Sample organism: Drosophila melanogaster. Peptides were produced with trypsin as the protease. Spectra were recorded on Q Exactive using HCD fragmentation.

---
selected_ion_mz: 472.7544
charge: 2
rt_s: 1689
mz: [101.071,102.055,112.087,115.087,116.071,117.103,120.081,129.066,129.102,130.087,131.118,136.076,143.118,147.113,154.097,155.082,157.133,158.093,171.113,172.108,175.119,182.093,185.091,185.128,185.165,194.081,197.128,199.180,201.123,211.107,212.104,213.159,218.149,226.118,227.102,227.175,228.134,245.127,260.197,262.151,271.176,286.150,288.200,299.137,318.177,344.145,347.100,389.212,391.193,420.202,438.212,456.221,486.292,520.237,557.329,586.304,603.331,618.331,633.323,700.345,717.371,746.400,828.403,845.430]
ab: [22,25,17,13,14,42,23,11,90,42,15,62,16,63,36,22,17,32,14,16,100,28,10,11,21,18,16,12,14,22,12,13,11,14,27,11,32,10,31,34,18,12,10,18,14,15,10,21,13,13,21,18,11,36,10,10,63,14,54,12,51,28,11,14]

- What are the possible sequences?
  VQNPSMLR 99%

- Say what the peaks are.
  175.119 → y1 +R
288.200 → y2 +L
603.331 → y5 +PSM
717.371 → y6 +N
845.430 → y7 +Q
228.134 → b2 +VQ
158.093 → y1-NH3
271.176 → y2-NH3
245.127 → y4-NH3(2+)
586.304 → y5-NH3
700.345 → y6-NH3
828.403 → y7-NH3
211.107 → b2-NH3
299.137 → int. NPS
101.071 → Q immonium
112.087 → R-NH3 immonium

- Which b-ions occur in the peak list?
  b2.

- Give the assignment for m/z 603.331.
  Ion: y5. m/z: 603.331. Corresponds to the last 5 residues (PSMLR), charge 1+.

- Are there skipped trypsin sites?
  It has none.